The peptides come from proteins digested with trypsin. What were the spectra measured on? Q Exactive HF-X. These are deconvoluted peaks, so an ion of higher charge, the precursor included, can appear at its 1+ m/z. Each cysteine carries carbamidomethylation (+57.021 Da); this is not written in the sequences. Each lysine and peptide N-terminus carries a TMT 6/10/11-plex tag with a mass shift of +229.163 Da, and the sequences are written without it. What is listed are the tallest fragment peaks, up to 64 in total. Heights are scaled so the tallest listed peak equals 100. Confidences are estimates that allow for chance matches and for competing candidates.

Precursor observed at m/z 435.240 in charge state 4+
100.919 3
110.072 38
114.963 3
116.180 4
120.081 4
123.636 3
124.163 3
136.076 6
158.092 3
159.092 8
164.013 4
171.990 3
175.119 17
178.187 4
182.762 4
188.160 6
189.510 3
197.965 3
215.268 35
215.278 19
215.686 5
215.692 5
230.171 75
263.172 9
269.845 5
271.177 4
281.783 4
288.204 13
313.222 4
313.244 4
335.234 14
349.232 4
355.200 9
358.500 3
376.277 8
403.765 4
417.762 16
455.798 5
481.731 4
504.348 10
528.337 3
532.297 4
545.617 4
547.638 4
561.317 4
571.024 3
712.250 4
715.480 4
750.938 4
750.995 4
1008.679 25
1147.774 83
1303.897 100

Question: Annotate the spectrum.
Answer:
175.12: y_1
288.20: y_2
561.32: y_4
349.23: b_4++
417.76: b_5++
532.30: b_7++
355.20: b_7+++
158.09: y_1-NH3
271.18: y_2-NH3
110.07: imm H
159.09: imm W
230.17: intact tag

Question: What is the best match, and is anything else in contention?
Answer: RTPLHNDNSWIR, probability 99%

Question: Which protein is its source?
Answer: LIM domain only protein 7 (LMO7, Q8WWI1), residues 1477 to 1488.

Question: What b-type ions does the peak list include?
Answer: b4, b5 and b7.